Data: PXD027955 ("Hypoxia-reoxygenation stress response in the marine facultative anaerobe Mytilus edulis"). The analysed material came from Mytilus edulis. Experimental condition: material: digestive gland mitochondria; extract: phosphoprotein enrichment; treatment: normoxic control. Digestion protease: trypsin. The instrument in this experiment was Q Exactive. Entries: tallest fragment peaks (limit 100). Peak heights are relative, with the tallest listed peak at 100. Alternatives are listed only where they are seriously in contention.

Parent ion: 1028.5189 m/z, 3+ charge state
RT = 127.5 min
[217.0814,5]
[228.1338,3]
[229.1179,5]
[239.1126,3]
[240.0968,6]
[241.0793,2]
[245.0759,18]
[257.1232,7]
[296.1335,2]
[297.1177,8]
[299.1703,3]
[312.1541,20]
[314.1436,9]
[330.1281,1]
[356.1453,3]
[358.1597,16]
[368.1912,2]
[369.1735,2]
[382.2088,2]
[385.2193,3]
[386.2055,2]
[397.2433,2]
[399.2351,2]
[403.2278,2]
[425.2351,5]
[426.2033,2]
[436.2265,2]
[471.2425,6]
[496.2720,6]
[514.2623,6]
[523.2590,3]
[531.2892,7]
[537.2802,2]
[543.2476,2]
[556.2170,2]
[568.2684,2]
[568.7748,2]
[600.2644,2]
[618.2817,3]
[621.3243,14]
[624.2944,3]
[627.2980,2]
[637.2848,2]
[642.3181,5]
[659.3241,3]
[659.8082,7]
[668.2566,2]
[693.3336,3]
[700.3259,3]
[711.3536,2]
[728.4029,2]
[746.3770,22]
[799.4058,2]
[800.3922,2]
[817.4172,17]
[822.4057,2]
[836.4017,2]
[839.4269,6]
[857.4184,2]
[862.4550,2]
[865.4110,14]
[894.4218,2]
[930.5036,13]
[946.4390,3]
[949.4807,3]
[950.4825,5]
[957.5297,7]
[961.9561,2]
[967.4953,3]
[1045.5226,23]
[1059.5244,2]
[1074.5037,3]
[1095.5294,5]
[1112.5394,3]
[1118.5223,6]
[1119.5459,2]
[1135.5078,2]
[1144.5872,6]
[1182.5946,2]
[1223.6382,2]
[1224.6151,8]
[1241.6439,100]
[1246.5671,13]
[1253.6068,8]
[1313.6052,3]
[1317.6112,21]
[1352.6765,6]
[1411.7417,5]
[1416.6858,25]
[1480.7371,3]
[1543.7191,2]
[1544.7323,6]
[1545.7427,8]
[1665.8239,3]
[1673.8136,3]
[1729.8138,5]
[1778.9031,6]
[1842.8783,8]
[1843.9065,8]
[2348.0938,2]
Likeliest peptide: DELIM(ox)YLSHQAVQQGIPVDLASQQQQK, 0.99
Mods: oxidation on M5; Chemical formula: C133H215N37O45S; Share of listed intensity explained: 78%; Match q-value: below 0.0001; Residues whose order the peaks leave open: D1-E2, Y6-L7, S8-H9, S22-Q23, Q25-K27
Marked peaks: a2 at 217.0814 | internal VQ at 228.1338 | internal DL at 229.1179 | b2 at 245.0759 | internal QQ at 257.1232 | internal QAV at 299.1703 | internal PVD at 312.1541 | internal QQG at 314.1436 | b3 at 358.1597 | y3-H2O at 385.2193 | y3-NH3 at 386.2055 | y3 at 403.2278 | internal IPVD at 425.2351 | internal HQAV at 436.2265 | b4 at 471.2425 | internal PVDLA at 496.2720 | y4-NH3 at 514.2623 | y9^2 at 523.2590 | y4 at 531.2892 | b5-H2O at 600.2644 | b5 at 618.2817 | y11^2 at 621.3243 | y5-NH3 at 642.3181 | b12-NH3^2 at 700.3259 | y6 at 746.3770 | y7-H2O at 799.4058 | y7-NH3 at 800.3922 | y7 at 817.4172 | b15^2 at 865.4110 | b7 at 894.4218 | y8 at 930.5036 | b17-NH3^2 at 961.9561 | y9 at 1045.5226 | b9 at 1118.5223 | y10 at 1144.5872 | y11-H2O at 1223.6382 | y11-NH3 at 1224.6151 | y11 at 1241.6439 | b10 at 1246.5671 | b11-CH4SO at 1253.6068 | b11 at 1317.6112 | b12-CH4SO at 1352.6765 | y13 at 1411.7417 | b12 at 1416.6858 | b13-CH4SO at 1480.7371 | b13 at 1544.7323 | b13+i at 1545.7427 | b15-CH4SO at 1665.8239 | b15 at 1729.8138 | b16-CH4SO at 1778.9031 | b16 at 1842.8783